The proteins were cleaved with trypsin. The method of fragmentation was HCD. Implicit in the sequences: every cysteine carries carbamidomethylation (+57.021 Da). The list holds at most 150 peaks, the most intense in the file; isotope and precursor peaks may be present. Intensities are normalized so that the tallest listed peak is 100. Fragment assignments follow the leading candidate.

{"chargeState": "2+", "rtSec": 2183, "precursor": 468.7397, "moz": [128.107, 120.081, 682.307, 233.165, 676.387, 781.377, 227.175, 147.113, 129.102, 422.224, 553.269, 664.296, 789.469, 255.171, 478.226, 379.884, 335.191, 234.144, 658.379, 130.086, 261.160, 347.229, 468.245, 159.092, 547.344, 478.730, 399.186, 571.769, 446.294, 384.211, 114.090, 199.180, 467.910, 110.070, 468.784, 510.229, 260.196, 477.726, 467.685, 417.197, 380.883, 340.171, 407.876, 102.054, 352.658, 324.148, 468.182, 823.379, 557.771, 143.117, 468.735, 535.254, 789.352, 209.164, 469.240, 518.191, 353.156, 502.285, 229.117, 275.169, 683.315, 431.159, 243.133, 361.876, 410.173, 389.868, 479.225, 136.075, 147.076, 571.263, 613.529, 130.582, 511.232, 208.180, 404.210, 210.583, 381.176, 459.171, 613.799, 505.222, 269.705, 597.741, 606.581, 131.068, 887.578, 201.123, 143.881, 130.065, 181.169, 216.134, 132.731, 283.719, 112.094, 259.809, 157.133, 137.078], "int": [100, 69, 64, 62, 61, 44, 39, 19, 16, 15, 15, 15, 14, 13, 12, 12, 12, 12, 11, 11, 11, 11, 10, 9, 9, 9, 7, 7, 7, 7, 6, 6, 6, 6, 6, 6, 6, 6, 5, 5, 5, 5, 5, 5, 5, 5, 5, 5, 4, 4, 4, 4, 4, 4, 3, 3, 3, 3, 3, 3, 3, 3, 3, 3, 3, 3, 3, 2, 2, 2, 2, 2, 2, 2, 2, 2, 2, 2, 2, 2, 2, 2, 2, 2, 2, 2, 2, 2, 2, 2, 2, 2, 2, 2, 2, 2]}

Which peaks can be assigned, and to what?
147.113  y1 +K
234.144  y2 +S
335.191  y3 +T
422.224  y4 +S
553.269  y5 +M
682.307  y6 +E
781.377  y7 +V
255.171  b2 +[Acetyl]-IV
384.211  b3 +E
129.102  y1-18
130.086  y1-17
216.134  y2-18
404.210  y4-18
535.254  y5-18
664.296  y6-18
128.107  a1
227.175  a2
201.123  internal-VE-28
229.117  internal-VE
102.054  imm E
683.315  y6 13C

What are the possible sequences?
- [Acetyl]-IVEMSTSK (prob. 0.99)

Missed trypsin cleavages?
Zero.